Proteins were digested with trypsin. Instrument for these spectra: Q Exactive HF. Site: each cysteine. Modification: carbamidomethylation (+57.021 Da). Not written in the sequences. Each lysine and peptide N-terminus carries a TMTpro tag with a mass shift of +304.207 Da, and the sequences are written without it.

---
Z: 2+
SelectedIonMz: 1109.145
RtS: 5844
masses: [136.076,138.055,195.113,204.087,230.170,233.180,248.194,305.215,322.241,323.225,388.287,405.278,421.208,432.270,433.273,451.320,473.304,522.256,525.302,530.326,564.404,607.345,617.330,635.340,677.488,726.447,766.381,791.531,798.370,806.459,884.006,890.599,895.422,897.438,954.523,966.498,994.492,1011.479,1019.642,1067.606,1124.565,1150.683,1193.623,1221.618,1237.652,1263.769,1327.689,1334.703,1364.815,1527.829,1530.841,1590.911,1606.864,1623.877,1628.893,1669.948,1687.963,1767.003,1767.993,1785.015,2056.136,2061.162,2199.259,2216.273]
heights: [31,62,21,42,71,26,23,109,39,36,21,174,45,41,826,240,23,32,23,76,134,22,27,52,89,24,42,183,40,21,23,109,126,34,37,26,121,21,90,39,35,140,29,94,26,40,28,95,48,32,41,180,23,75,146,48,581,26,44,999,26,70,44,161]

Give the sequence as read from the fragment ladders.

Precursor: m/z 1109.145; charge: 2+; neutral mass: 2216.275 Da.

y series from the C-terminal end, starting value H2O + H+ (19.018):
y1 451.320: +432.302 = K(+304.21)
y2 564.404: +113.084 = L/I
y3 677.488: +113.084 = L/I
y4 791.531: +114.043 = N
y5 890.599: +99.068 = V
y6 1019.642: +129.043 = E
y7 1150.683: +131.041 = M
y8 1263.769: +113.086 = L/I
y9 1364.815: +101.046 = T
y11 1590.911: +226.096 = a gap that could be E + P
y12 1687.963: +97.052 = P
y13 1785.015: +97.052 = P
Mass difference, last y ion to MH+: 432.27 = Q with the terminal +304.21

b ladder (N-terminus first), start = proton (1.007):
b1 433.273: +432.266 = Q with the terminal +304.21
b2 530.326: +97.053 = P
b? 954.523: +424.197 = an unassigned stretch
b? 1067.606: +113.083 = L/I
b? 1327.689: +260.083 = a gap that could be E + M

From these steps alone: QPP[226.096]TLMEVNLLK. Leu and Ile weigh the same, so both are written L.

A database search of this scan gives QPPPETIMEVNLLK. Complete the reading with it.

PE weighs 226.095, for the gap of 226.096.
Whole peptide: calculated 2216.274 Da, measured 2216.275.

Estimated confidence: 99%
Peaks accounted for: 451.32 y1; 564.40 y2; 677.49 y3; 791.53 y4; 890.60 y5; 1019.64 y6; 1150.68 y7; 1263.77 y8; 1364.82 y9; 1590.91 y11; 1687.96 y12; 1785.02 y13; 433.27 b1; 530.33 b2; 954.52 b6; 1067.61 b7; 1327.69 b9; 1669.95 y12-H2O; 1767.99 y13-NH3; 884.01 y13-H2O^2; 405.28 a1; 195.11 int(PP); 421.21 int(PPPE); 522.26 int(PPPET); 635.34 int(PPPETI); 305.22 intact tag